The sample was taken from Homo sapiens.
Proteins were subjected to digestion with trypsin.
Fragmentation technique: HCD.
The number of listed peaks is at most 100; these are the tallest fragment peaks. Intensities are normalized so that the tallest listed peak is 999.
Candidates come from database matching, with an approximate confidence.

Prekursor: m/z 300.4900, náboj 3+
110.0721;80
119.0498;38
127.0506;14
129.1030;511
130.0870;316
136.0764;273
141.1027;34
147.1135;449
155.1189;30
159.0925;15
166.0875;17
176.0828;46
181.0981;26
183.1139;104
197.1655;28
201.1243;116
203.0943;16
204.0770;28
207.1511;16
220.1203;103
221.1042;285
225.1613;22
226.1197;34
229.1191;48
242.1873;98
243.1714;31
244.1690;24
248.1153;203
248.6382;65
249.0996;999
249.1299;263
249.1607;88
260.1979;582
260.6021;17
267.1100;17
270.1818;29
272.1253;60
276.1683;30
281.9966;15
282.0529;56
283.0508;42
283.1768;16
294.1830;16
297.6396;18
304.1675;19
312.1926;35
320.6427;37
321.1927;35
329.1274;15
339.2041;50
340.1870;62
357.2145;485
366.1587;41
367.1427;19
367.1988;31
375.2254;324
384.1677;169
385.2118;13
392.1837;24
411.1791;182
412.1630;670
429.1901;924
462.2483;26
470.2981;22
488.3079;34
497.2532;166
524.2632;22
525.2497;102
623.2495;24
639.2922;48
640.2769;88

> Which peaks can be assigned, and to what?
y1 +K = 147.1135, y2 +L = 260.1979, y3 +D = 375.2254, y4 +I = 488.3079, b2 +[-17.0265]-QH = 249.0996, b3 +Y = 412.1630, b4 +I = 525.2497, b5 +D = 640.2769, b5(2+) = 320.6427, y1-H2O = 129.1030, y1-NH3 = 130.0870, y2-H2O = 242.1873, y2-NH3 = 243.1714, y3-H2O = 357.2145, y4-H2O = 470.2981, b5-NH3 = 623.2495, a2 = 221.1042, a3 = 384.1677, a4 = 497.2532, int ID-CO = 201.1243, int ID = 229.1191, int YID = 392.1837, imm. H = 110.0721, imm. Y = 136.0764

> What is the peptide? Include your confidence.
[-17.0265]-QHYIDLK
Confidence: 0.90

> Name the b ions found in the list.
b2, b3, b4 and b5.